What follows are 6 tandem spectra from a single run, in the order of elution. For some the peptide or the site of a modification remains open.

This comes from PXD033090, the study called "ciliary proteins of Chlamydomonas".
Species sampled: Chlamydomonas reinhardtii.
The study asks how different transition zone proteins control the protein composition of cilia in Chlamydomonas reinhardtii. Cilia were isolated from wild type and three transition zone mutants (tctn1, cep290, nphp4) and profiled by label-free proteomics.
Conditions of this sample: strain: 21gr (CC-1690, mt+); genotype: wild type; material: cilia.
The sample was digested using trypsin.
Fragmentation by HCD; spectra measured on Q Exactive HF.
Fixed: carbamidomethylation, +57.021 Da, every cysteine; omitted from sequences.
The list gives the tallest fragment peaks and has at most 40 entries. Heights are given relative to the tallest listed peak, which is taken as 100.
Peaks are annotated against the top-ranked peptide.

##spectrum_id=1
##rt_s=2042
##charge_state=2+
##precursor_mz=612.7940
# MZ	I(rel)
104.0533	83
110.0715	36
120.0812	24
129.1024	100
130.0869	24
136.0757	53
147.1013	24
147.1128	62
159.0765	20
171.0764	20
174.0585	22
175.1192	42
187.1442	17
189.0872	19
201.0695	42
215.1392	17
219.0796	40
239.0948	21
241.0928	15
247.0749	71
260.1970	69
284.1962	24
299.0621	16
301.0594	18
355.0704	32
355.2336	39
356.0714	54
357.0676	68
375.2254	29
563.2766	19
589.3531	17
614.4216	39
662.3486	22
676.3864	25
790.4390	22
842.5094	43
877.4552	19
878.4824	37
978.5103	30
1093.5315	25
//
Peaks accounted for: 147.1128 y1; 260.1970 y2; 375.2254 y3; 589.3531 y5; 676.3864 y6; 790.4390 y7; 877.4552 y8; 978.5103 y9; 1093.5315 y10; 247.0749 b2; 129.1024 y1-H2O; 130.0869 y1-NH3; 219.0796 a2; 104.0533 M immonium
Best hit: MDTSNSTLDLK [0.99]

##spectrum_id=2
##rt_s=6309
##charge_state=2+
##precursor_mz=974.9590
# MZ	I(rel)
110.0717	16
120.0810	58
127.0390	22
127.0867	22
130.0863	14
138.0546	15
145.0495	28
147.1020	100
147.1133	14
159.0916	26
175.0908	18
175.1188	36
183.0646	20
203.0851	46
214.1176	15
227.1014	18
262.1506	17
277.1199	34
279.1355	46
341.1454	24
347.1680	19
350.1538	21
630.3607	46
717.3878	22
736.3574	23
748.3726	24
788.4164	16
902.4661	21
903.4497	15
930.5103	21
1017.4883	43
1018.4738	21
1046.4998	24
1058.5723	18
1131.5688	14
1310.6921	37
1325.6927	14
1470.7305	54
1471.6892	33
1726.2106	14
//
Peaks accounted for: 175.1188 y1; 262.1506 y2; 630.3607 y6; 717.3878 y7; 788.4164 y8; 903.4497 y9; 1017.4883 y10; 1470.7305 y14; 203.0851 b2; 350.1538 b3; 175.0908 a2; 341.1454 internal-PEN; 120.0810 F immonium
Best hit: AMFEPENLNN[+0.9840]ASPATVSR [0.55]; else AMFEPENLN[+0.9840]NASPATVSR [0.45]

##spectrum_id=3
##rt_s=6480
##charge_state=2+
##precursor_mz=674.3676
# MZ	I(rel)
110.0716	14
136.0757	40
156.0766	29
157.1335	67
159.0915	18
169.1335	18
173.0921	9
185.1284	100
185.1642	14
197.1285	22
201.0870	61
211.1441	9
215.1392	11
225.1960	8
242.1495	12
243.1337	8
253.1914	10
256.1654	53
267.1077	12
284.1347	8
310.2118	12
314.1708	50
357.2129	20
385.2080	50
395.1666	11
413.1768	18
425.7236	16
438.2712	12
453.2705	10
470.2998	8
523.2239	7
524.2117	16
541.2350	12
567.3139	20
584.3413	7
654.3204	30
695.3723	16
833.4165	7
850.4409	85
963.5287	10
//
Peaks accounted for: 156.0766 y1; 284.1347 y2; 413.1768 y3; 541.2350 y4; 654.3204 y5; 850.4409 y7; 425.7236 y7 2+; 963.5287 y8; 185.1284 b2; 256.1654 b3; 385.2080 b4; 267.1077 y2-NH3; 395.1666 y3-H2O; 523.2239 y4-H2O; 524.2117 y4-NH3; 833.4165 y7-NH3; 157.1335 a2; 357.2129 a4; 169.1335 internal-PV-CO; 173.0921 internal-AE-CO; 197.1285 internal-PV; 201.0870 internal-AE; 211.1441 internal-LP; 215.1392 internal-EL-CO; 242.1495 internal-LQ; 243.1337 internal-EL; 310.2118 internal-LPV; 314.1708 internal-LAE; 438.2712 internal-PVLQ; 567.3139 internal-PVLQE; 695.3723 internal-PVLQEQ; 110.0716 H immonium
Best hit: ALAELPVLQEQH [0.99]

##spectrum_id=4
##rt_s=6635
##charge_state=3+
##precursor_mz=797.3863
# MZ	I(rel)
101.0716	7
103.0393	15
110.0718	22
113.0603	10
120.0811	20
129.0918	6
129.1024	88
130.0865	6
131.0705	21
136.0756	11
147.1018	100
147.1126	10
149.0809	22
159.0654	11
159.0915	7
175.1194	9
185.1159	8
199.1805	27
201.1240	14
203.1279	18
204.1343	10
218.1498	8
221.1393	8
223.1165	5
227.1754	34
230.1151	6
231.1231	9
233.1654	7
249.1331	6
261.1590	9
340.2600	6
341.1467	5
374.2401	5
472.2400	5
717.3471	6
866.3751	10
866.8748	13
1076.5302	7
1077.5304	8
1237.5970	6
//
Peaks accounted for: 147.1126 y1; 218.1498 y2; 374.2401 y4; 717.3471 y8; 866.3751 y17 2+; 227.1754 b2; 340.2600 b3; 129.1024 y1-H2O; 130.0865 y1-NH3; 201.1240 y2-NH3; 472.2400 y5-NH3; 199.1805 a2; 341.1467 internal-PGGE; 110.0718 H immonium; 120.0811 F immonium; 136.0756 Y immonium; 866.8748 y17 2+ M+1
Best hit: LLLFATPGGECHVYDGNGN[+0.9840]GVAK [0.55]; else LLLFATPGGECHVYDGN[+0.9840]GNGVAK [0.30]

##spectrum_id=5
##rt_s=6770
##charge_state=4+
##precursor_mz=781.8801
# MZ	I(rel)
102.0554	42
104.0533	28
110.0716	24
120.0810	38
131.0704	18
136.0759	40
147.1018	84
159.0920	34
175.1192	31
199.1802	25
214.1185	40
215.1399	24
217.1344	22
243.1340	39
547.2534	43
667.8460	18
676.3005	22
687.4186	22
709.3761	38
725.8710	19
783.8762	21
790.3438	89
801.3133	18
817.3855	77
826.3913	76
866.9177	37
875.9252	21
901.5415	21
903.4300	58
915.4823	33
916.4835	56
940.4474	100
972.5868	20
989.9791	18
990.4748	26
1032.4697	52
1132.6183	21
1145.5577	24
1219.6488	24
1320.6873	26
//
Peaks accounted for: 175.1192 y1; 547.2534 y5; 676.3005 y6; 790.3438 y7; 903.4300 y8; 1032.4697 y9; 1145.5577 y10; 667.8460 b10 2+; 826.3913 b13 2+; 875.9252 b14 2+; 940.4474 b15 2+; 989.9791 b16 2+; 817.3855 b13-H2O 2+; 866.9177 b14-H2O 2+; 215.1399 internal-LE-CO; 243.1340 internal-LE; 102.0554 E immonium; 110.0716 H immonium; 136.0759 Y immonium; 990.4748 b16 2+ M+1
Best hit: RPYVLHYYLEDDSVEVLEINENNSGR picked at isotope +1 [0.90]

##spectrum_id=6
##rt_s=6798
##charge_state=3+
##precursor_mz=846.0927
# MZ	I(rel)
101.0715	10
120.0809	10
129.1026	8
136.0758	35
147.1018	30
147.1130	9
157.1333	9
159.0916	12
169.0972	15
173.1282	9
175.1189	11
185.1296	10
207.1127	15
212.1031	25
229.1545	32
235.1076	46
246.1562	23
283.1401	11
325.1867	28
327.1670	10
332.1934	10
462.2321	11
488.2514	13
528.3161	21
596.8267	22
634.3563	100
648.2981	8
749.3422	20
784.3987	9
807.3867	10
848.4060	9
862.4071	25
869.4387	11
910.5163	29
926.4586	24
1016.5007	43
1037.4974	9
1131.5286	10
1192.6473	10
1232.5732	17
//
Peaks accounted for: 147.1130 y1; 332.1934 y3; 528.3161 y5; 869.4387 y8; 926.4586 y9; 235.1076 b2; 129.1026 y1-H2O; 1037.4974 y10-NH3; 207.1127 a2; 283.1401 internal-QGP; 101.0715 Q immonium; 136.0758 Y immonium; 159.0916 W immonium
Best hit: YAVPATTWQVYTVQGPDEPVGQK picked at isotope +2 [0.85]